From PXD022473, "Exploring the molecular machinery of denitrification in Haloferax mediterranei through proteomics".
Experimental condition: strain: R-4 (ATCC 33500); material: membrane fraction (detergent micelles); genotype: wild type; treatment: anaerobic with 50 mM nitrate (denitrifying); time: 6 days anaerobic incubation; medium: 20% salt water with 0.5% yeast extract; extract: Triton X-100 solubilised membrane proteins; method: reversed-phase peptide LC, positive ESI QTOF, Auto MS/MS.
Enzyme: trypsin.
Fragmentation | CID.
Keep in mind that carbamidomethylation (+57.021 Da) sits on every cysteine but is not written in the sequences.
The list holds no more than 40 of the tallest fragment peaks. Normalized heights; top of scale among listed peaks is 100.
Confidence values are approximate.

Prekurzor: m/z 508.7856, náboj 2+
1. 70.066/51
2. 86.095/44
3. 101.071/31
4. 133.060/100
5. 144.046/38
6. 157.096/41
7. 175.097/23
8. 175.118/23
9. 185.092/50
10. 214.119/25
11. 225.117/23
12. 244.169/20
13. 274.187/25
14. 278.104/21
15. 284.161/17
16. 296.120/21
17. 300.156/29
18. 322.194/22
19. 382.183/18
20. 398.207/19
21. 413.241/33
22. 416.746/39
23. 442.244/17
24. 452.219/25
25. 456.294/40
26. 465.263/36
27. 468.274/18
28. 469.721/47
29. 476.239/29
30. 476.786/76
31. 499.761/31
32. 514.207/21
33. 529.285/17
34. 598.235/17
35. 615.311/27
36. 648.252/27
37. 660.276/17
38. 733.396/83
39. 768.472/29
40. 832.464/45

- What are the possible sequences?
  - SPVNVM(+15.99)VVR (prob. 0.99)

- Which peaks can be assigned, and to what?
  70.066 = Imm-P, 157.096 = a2, 175.118 = y1, 185.092 = b2, 274.187 = y2, 284.161 = b3, 398.207 = b4, 416.746 = y7(2+), 456.294 = y4-CH4SO, 465.263 = y8(2+), 733.396 = y6, 768.472 = y7-CH4SO, 832.464 = y7

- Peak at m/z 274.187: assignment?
  m/z 274.187 = y2; the last 2 residues (VR), charge 1+.

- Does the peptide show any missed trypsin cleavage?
  Count: 0.

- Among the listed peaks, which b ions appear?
  b2, b3 and b4.

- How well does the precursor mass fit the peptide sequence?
  m/z (calc) = 508.7815; error = +8.1 ppm.